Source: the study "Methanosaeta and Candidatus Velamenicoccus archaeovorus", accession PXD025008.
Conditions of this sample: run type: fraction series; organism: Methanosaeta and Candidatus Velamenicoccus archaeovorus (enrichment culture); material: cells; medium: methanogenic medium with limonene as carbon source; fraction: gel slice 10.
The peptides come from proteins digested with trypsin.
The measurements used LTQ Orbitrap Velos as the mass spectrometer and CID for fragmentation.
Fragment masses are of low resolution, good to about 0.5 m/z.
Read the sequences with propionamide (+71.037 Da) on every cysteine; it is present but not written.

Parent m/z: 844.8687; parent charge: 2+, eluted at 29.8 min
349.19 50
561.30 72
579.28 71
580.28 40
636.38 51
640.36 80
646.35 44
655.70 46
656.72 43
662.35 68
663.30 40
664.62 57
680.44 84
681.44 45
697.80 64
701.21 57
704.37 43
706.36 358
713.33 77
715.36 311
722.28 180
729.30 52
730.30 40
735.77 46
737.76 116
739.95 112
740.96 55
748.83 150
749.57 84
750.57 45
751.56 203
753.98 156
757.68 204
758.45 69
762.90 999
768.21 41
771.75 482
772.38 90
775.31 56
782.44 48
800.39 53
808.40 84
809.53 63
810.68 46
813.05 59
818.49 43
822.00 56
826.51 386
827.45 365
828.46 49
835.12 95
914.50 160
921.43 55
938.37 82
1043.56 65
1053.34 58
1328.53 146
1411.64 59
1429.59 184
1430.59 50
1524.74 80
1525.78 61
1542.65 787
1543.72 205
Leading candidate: DVSENTEYDKM[+15.9949]TIQ
Probability: 99%
Could also be: nothing close
Elemental formula: C69H109N17O30S
Error: -1.1 ppm
Cleavages seen: 8 of 13
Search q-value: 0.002
Neutral mass: 1687.723 Da
Order taken from the database: D1-V2, S3-T6, K10-M11
Fragment matches: 762.90 [b13-H2O++] | 1542.65 [b13+] | 771.75 [b13++] | 706.36 [b12-H2O++] | 715.36 [b12++] | 1543.72 [b13+ isotope] | 751.56 [y6+] | 1429.59 [b12+] | 914.50 [y7+] | 1328.53 [b11+] | 737.76 [y12++] | 938.37 [b8+] | 1524.74 [b13-H2O+] | 1043.56 [y8+] | 1411.64 [b12-H2O+] | 1053.34 [b9+] | 775.31 [b7+] | 921.43 [b8-NH3+] | 636.38 [y5+] | 1430.59 [b12+ isotope] | 646.35 [b6+]